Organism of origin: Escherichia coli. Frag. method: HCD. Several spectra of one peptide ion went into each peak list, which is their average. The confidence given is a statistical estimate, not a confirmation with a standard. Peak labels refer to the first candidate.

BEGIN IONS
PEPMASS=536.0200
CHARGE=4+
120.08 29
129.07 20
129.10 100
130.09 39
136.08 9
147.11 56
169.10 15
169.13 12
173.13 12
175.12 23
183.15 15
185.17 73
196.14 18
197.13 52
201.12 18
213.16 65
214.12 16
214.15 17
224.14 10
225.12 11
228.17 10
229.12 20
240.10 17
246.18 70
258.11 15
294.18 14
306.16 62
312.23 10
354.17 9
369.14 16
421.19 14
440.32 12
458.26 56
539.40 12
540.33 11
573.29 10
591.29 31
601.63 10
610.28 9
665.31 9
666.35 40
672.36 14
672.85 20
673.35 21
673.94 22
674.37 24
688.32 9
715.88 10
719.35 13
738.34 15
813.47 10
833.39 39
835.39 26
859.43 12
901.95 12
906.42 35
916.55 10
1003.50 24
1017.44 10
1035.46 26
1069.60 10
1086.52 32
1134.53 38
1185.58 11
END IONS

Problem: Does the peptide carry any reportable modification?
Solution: Yes, it has oxidation on M1.

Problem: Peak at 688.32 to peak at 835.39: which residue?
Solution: Difference 147.07, in line with phenylalanine (F) (residue mass 147.07).

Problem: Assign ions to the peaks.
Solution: {"147.11": "y1", "246.18": "y2", "458.26": "y4", "573.29": "y5", "688.32": "y6", "835.39": "y7", "906.42": "y8", "1035.46": "y9", "1134.53": "y10", "129.10": "y1-H2O", "130.09": "y1-NH3", "228.17": "y2-H2O", "197.13": "b2-CH4SO", "833.39": "b15-H2O++", "312.23": "IVV internal", "440.32": "KIVV internal", "120.08": "imm F"}

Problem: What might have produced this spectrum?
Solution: M[Oxidation]IGPDHKIVVEAFDDPDVK
Assignment confidence: 0.98

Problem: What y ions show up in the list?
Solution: y1, y2, y4, y5, y6, y7, y8, y9 and y10.

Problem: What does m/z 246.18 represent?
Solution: Assignment for m/z 246.18: y2, i.e. the last 2 residues (VK), charge 1+.